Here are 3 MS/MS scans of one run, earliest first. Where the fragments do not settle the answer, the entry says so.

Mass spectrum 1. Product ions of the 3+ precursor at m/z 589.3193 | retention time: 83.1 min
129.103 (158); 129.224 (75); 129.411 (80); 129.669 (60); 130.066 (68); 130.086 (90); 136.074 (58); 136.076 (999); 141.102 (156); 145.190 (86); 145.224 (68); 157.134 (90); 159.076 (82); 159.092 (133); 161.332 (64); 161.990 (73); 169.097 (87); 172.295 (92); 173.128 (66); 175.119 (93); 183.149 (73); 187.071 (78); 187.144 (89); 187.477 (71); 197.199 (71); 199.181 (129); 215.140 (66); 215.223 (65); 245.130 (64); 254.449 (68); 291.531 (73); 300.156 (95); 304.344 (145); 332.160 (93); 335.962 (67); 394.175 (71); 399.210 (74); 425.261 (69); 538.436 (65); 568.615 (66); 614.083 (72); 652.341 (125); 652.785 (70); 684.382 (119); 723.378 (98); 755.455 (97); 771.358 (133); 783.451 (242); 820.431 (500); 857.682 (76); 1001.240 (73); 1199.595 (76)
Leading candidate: DRWIIVYPAYLNSR
Estimated probability: 90%
Lower-ranked matches: none close
Calculated mass: 1764.9311 Da
Error: +2.8 ppm
Labelled peaks: immonium Y = 136.076 | immonium W = 159.092 | y1 = 175.119 | internal YPA = 332.160 | y5 = 652.341 | b5 = 684.382 | y6 = 723.378 | a6 = 755.455 | b6 = 783.451 | y7 = 820.431

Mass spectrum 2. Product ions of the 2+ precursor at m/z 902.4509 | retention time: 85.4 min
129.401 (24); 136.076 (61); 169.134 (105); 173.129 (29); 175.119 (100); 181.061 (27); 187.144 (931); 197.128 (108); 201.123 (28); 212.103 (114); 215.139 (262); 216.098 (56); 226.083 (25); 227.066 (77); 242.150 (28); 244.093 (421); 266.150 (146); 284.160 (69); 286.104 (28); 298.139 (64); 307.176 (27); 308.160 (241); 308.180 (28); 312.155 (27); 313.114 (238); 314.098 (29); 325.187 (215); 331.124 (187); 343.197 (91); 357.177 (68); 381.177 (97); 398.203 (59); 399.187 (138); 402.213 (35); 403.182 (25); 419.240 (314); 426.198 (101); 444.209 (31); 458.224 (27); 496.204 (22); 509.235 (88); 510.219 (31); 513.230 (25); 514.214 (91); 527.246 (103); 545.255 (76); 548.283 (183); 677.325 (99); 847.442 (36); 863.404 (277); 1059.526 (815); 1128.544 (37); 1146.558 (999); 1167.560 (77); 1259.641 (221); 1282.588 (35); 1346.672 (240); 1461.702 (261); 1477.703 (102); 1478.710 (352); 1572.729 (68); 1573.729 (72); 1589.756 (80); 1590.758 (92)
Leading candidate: no confident match

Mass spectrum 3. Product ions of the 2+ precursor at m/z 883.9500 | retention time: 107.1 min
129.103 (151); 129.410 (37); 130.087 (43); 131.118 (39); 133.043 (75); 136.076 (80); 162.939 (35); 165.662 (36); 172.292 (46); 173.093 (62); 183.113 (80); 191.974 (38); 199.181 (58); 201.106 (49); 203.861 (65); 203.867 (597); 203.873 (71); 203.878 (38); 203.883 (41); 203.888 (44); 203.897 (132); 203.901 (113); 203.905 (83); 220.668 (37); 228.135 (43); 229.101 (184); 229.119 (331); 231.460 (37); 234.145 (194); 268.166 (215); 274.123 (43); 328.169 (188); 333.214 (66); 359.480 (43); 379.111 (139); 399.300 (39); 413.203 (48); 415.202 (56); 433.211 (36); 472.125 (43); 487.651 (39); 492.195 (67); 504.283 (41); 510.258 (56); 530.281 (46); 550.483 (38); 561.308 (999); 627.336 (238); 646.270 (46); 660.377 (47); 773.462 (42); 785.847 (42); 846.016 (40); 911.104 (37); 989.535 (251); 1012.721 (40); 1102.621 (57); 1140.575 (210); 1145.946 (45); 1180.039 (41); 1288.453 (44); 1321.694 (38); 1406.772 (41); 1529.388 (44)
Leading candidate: unknown

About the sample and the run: Enzymatic digestion was performed using trypsin. MS/MS acquired on Q Exactive.